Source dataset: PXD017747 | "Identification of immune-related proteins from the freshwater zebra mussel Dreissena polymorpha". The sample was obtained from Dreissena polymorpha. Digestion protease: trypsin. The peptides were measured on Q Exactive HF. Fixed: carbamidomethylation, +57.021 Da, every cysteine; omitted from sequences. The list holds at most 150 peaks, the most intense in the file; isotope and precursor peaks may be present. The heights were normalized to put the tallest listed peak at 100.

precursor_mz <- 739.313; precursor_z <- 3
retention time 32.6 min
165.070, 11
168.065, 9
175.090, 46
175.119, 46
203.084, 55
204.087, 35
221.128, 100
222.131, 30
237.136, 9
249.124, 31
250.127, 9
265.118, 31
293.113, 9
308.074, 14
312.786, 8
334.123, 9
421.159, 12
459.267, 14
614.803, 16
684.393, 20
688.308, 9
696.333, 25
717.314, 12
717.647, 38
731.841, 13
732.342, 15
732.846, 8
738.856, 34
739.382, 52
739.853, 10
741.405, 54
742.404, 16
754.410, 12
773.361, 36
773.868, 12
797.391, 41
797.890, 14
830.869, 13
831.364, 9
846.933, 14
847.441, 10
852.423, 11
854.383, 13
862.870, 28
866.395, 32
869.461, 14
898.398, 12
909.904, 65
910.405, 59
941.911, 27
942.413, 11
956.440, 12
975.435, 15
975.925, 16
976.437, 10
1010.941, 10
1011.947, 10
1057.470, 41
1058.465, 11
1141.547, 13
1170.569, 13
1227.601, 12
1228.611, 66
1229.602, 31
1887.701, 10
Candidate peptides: unassigned